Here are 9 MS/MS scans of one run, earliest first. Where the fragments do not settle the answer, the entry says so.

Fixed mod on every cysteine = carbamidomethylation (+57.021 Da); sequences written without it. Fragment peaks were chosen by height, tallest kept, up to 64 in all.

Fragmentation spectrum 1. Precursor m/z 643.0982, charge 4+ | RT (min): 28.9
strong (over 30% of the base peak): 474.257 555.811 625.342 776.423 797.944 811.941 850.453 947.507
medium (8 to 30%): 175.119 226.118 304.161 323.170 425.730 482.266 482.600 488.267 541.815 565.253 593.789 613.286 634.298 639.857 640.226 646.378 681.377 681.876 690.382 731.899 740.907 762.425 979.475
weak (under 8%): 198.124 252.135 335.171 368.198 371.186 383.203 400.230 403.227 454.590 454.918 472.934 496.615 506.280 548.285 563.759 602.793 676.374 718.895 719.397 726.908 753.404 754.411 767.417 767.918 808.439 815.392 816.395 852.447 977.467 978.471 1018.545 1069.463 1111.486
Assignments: {"175.119": "y1", "400.230": "y3", "625.342": "y5", "753.404": "y6", "850.453": "y7", "425.730": "y7^2", "947.507": "y8", "474.257": "y8^2", "1018.545": "y9", "506.280": "b9^2", "555.811": "b10^2", "403.227": "b11^3", "639.857": "b12^2", "690.382": "b13^2", "740.907": "b14^2", "776.423": "b15^2", "811.941": "b16^2", "383.203": "y3-17", "852.447": "y16-18^2", "731.899": "b14-18^2", "767.417": "b15-18^2", "198.124": "QP-28 internal", "226.118": "QP internal", "323.170": "PPQ internal", "548.285": "PPQPQ internal", "767.918": "b15-18^2+i"}
Call: RRQPVPGGYVPATTAAPPQPQPQR, 99%
Intensity explained: 60%; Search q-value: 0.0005

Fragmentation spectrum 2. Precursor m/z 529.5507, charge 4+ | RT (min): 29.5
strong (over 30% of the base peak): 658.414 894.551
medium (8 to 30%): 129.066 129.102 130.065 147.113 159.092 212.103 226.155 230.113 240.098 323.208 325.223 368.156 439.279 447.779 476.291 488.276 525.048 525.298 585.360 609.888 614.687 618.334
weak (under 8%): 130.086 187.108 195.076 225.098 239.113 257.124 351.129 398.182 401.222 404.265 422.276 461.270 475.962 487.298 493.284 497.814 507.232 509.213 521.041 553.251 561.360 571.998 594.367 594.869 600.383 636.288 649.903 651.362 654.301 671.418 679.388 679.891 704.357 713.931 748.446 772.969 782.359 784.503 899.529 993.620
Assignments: {"147.113": "y1", "894.551": "y8", "447.779": "y8^2", "993.620": "y9", "561.360": "y10^2", "609.888": "y11^2", "658.414": "y12^2", "439.279": "y12^3", "772.969": "y14^2", "257.124": "b2", "129.102": "y1-18", "130.086": "y1-17", "649.903": "y12-17^2", "713.931": "y13-17^2", "239.113": "b2-18", "240.098": "b2-17", "368.156": "b3-17", "553.251": "b4-18", "654.301": "b5-18", "782.359": "b6-18", "525.048": "p-18^4", "525.298": "p-17^4", "212.103": "TQ-18 internal", "226.155": "PK internal", "230.113": "TQ internal", "323.208": "PPK internal", "325.223": "PKV internal", "422.276": "PPKV internal", "159.092": "W immonium"}
Call: QQQWTQPPKVPQGRPIVK, 90%
Intensity explained: 64%; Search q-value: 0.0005

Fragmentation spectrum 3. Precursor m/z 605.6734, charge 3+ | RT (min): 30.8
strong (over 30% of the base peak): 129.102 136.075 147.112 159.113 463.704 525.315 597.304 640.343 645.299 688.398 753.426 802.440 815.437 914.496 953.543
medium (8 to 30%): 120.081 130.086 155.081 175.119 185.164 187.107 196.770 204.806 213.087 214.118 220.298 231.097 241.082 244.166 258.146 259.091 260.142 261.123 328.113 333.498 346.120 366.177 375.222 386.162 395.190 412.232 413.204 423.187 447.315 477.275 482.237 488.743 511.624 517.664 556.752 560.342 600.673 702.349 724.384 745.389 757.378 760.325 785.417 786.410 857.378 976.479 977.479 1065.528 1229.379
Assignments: {"147.112": "y1", "375.222": "y3", "560.342": "y5", "688.398": "y7", "802.440": "y8", "815.437": "b7", "914.496": "b8", "129.102": "y1-18", "130.086": "y1-17", "258.146": "y2-18", "785.417": "y8-17", "185.164": "a2"}
Call: VLMKDIDVVNGAGKVEK, 90%
Intensity explained: 30%; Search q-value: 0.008

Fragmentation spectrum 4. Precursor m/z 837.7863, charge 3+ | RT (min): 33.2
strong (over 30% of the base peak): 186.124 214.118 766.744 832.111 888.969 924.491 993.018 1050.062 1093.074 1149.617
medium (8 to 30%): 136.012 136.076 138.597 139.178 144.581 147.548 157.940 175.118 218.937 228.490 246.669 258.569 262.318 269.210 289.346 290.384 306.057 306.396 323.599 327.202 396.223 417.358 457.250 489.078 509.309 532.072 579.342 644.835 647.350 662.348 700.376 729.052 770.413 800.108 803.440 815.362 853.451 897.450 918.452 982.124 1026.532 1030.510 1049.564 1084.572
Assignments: {"175.118": "y1", "647.350": "y6", "1026.532": "y9", "853.451": "y15^2", "888.969": "y16^2", "924.491": "y17^2", "993.018": "y18^2", "1049.564": "y19^2", "1093.074": "y20^2", "729.052": "y20^3", "1149.617": "y21^2", "766.744": "y21^3", "214.118": "b2", "327.202": "b3", "1084.572": "y20-17^2", "396.223": "b4-18", "509.309": "b5-18", "186.124": "a2", "832.111": "p-17^3", "1050.062": "y19^2+i"}
Call: NVLSLHAAPRPTLDELHNASLSR, 90%
Intensity explained: 65%; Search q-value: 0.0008

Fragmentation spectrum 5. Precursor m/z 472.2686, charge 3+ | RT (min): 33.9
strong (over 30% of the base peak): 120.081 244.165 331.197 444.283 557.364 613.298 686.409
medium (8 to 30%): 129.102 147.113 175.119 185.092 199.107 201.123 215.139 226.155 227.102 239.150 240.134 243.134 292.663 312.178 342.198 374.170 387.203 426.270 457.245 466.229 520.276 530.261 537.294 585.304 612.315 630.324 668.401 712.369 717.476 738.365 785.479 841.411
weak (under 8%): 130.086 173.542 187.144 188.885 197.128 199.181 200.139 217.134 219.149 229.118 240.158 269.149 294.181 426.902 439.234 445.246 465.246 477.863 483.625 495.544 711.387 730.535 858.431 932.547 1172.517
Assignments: {"147.113": "y1", "244.165": "y2", "331.197": "y3", "444.283": "y4", "557.364": "y5", "686.409": "y6", "785.479": "y7", "932.547": "y8", "630.324": "b5", "858.431": "b7", "129.102": "y1-18", "130.086": "y1-17", "226.155": "y2-18", "426.270": "y4-18", "668.401": "y6-18", "239.150": "b2-18", "240.134": "b2-17", "120.081": "b2-18^2", "465.246": "b4-18", "466.229": "b4-17", "612.315": "b5-18", "613.298": "b5-17", "711.387": "b6-18", "712.369": "b6-17", "841.411": "b7-17", "185.092": "SP internal", "199.107": "PE-28 internal", "201.123": "IS internal", "215.139": "EI-28 internal", "227.102": "PE internal", "229.118": "VE internal", "243.134": "EI internal", "374.170": "PEF internal"}
Call: QKPEFVEIISPK, 99%
Intensity explained: 76%; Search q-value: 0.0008

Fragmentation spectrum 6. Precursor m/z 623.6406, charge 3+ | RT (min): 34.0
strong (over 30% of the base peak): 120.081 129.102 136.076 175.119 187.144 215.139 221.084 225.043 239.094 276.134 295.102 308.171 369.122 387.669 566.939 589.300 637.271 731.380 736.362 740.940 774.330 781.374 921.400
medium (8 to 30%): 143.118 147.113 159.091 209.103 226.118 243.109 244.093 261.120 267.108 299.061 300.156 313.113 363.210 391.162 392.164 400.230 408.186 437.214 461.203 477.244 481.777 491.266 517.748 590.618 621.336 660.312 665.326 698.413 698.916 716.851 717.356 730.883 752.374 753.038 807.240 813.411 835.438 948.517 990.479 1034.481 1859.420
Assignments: {"175.119": "y1", "477.244": "y4", "637.271": "y5", "774.330": "y6", "387.669": "y6^2", "921.400": "y7", "461.203": "y7^2", "1034.481": "y8", "517.748": "y8^2", "660.312": "y11^2", "716.851": "y12^2", "781.374": "y13^2", "566.939": "y14^3", "590.618": "y15^3", "308.171": "b3", "437.214": "b4", "621.336": "b6", "736.362": "b7", "835.438": "b8", "948.517": "b9", "143.118": "a2", "300.156": "LAD internal", "120.081": "F immonium", "717.356": "y12^2+i"}
Call: VAHELADVLFHCSQSR, 99%
Intensity explained: 46%; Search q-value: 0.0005

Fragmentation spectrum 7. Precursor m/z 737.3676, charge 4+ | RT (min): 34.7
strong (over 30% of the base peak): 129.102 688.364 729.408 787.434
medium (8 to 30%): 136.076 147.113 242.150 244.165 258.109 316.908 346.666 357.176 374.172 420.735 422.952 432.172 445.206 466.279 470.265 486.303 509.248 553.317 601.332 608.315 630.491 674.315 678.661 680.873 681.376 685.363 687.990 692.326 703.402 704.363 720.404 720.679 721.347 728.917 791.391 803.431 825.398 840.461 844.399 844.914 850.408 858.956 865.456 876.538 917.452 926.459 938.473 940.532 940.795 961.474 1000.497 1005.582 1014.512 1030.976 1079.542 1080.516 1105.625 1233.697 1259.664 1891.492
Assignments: {"147.113": "y1", "244.165": "y2", "486.303": "y5", "601.332": "y6", "688.364": "y7", "787.434": "y8", "1259.664": "y12", "1014.512": "y18^2", "692.326": "b6", "346.666": "b6^2", "791.391": "b7", "844.399": "b14^2", "1030.976": "b17^2", "1080.516": "b18^2", "720.679": "b18^3", "129.102": "y1-18", "674.315": "b6-18", "374.172": "PFE internal"}
Call: KFEDATVQADMKHWPFEVVSDGGKPK, 90%
Intensity explained: 39%; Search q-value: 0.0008

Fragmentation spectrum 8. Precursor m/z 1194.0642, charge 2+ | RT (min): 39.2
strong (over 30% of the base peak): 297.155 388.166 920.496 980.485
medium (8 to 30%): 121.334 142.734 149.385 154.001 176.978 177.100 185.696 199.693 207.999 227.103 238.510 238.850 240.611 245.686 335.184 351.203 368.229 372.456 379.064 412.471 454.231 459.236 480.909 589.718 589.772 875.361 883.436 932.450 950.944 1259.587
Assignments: {"875.361": "y7", "1259.587": "y11", "950.944": "y17^2", "388.166": "b3"}
Call: LNCVPELNSTGTLLSEM(+15.99)SYSR, 60%

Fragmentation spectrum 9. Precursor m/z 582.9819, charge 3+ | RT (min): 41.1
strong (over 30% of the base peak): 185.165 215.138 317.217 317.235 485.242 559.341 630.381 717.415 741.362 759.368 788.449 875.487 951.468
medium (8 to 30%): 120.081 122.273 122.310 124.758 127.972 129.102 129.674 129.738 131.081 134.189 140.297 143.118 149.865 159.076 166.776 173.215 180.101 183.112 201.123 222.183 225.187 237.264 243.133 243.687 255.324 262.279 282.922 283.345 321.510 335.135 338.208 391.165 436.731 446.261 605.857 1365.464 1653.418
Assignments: {"317.217": "y3", "446.261": "y4", "559.341": "y5", "630.381": "y6", "717.415": "y7", "788.449": "y8", "875.487": "y9", "243.133": "b2", "759.368": "b7", "129.102": "y1-18", "338.208": "b3-18", "485.242": "b4-18", "741.362": "b7-18", "215.138": "a2", "131.081": "SA-28 internal", "159.076": "SA internal", "183.112": "LS-18 internal", "201.123": "LS internal"}
Call: ELLM(+15.99)AQGLSASALEGLK, 99%
Intensity explained: 54%; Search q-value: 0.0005

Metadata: The protease here was trypsin. The experiment used Orbitrap Fusion as its mass spectrometer.